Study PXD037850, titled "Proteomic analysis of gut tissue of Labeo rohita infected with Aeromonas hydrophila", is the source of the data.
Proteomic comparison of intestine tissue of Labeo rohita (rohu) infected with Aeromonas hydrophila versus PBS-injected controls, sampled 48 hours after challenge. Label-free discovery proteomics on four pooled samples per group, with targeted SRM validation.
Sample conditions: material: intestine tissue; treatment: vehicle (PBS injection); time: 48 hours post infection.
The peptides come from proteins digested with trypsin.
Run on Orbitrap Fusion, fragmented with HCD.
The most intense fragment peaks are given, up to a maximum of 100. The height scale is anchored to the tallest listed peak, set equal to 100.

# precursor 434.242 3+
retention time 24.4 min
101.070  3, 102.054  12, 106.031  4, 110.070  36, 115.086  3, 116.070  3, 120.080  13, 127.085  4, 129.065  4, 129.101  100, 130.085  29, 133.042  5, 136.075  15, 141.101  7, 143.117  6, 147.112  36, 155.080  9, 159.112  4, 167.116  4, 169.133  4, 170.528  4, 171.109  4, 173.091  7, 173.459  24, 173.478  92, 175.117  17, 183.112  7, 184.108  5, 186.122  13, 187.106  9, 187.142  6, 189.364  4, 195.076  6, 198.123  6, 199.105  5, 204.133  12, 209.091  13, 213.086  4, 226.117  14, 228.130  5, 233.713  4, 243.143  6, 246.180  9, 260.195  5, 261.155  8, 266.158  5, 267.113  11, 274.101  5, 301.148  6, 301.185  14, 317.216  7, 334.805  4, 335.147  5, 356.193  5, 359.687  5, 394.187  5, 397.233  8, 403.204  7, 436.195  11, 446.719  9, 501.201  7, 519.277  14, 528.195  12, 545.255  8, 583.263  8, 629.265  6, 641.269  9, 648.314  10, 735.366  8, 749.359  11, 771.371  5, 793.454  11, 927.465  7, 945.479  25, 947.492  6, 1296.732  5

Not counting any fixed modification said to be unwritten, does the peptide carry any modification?
The answer is no.

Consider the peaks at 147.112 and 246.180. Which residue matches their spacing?
The gap equals 99.068 and corresponds to valine (V), which has a residue mass of 99.068.

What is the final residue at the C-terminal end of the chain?
That is lysine (K).

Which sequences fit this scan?
  LNKPVTESDAVK - high

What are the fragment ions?
102.054 Imm-E; 129.101 y1-H2O; 130.085 y1-NH3; 147.112 y1; 159.112 y3++; 228.130 b2; 246.180 y2; 317.216 y3; 519.277 y5; 648.314 y6; 749.359 y7; 927.465 y9-H2O; 945.479 y9